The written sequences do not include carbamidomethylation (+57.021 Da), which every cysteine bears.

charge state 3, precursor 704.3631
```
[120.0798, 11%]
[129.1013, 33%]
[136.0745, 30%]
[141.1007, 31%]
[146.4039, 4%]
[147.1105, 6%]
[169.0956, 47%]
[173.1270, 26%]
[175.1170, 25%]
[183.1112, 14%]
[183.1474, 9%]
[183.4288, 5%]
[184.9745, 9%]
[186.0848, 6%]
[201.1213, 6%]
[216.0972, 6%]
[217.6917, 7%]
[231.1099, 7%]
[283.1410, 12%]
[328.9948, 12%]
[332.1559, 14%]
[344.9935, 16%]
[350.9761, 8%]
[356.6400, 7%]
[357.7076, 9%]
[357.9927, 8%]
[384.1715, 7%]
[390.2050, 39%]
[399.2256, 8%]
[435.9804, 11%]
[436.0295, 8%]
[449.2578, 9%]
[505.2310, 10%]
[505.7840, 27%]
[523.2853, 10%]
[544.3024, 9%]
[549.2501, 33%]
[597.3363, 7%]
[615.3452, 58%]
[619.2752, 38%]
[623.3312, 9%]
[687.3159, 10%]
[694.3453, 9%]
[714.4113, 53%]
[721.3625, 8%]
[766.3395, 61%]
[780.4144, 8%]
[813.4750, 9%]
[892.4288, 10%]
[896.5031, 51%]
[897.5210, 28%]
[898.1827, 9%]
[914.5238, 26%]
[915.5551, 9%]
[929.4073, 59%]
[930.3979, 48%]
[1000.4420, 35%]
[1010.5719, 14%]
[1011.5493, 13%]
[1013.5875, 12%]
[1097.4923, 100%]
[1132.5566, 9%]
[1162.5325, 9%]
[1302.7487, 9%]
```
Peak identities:
* 175.1170 = y1 +R
* 390.2050 = y3 +SQ
* 505.2310 = y4 +D
* 619.2752 = y5 +N
* 766.3395 = y6 +F
* 929.4073 = y7 +Y
* 1000.4420 = y8 +A
* 1097.4923 = y9 +P
* 549.2501 = y9++
* 544.3024 = b5
* 615.3452 = b6 +A
* 714.4113 = b7 +V
* 357.7076 = b7++
* 813.4750 = b8 +V
* 914.5238 = b9 +T
* 1013.5875 = b10 +V
* 597.3363 = b6-H2O
* 896.5031 = b9-H2O
* 449.2578 = b9-NH3++
* 141.1007 = PA-CO internal
* 169.0956 = PA internal
* 173.1270 = TV-CO internal
* 183.1112 = TV-H2O internal
* 186.0848 = NA internal
* 201.1213 = TV internal
* 216.0972 = TN internal
* 332.1559 = PAY internal
* 120.0798 = immonium F
* 136.0745 = immonium Y
Peptide: KTVTNAVVTVPAYFNDSQR via the M+1 peak - probable
Elemental formula: C93H148N26O30
Intensity explained: 67%
Protein: Heat shock cognate 71 kDa protein (HSPA8, P11142)
Organism: Homo sapiens
Observed mass: 2110.067 Da (M+1 peak)
Residues whose order the peaks leave open: K1-N5, S17-Q18

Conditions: In terms of species, the sample is from Homo sapiens. Fragmentation: HCD.